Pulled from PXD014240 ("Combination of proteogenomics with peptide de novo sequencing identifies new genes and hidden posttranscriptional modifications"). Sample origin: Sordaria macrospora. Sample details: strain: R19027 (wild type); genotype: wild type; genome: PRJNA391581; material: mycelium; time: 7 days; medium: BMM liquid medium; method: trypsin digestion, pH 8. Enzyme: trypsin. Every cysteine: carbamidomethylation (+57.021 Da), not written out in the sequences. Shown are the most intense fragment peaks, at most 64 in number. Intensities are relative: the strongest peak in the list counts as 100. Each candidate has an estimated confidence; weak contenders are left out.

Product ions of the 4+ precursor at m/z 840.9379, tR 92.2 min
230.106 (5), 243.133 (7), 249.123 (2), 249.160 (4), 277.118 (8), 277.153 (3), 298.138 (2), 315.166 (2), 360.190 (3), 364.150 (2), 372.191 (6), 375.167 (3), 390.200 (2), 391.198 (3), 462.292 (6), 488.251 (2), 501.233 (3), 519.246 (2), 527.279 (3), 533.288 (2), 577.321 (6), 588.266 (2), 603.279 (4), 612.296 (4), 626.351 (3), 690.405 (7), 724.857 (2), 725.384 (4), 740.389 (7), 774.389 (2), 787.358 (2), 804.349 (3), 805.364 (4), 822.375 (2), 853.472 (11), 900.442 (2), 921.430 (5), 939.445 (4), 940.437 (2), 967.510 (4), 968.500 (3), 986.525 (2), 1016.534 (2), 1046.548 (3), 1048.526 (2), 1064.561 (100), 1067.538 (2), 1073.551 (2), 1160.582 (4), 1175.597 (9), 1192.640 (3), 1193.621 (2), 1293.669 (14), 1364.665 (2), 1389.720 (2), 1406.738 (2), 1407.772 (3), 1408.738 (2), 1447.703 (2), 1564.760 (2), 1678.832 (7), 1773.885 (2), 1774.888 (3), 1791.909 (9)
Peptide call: ELFESSFVKPAETVNLYLTQPNYLDTTLK (near certain)
Elemental formula: C155H238N34O49
Precursor error: +1.4 ppm
Intensity explained: 81%
Protein's organism: Sordaria macrospora
Order taken from the database: E1-L2, S5-V8, P10-E12, T13-N15, T26-K29
Peaks accounted for:
mz,ion
462.292,y(4)
577.321,y(5)
690.405,y(6)
853.472,y(7)
967.510,y(8)
1064.561,y(9)
1192.640,y(10)
1293.669,y(11)
1406.738,y(12)
243.133,b(2)
390.200,b(3)
519.246,b(4)
939.445,b(8)
1067.538,b(9)
1364.665,b(12)
1678.832,b(15)
1791.909,b(16)
1046.548,y(9)-18
1175.597,y(10)-17
1389.720,y(12)-17
372.191,b(3)-18
501.233,b(4)-18
588.266,b(5)-18
822.375,b(7)-18
921.430,b(8)-18
1447.703,b(13)-18
724.857,b(13)-17^2+
774.389,b(14)-17^2+
1773.885,b(16)-18
1774.888,b(16)-17
249.123,internal FE-28
249.160,internal LY-28
277.118,internal FE
277.153,internal LY
298.138,internal PAE
315.166,internal TVN
364.150,internal FES
375.167,internal PNY
391.198,internal NLY
488.251,internal PNYL
603.279,internal PNYLD
612.296,internal PAETVN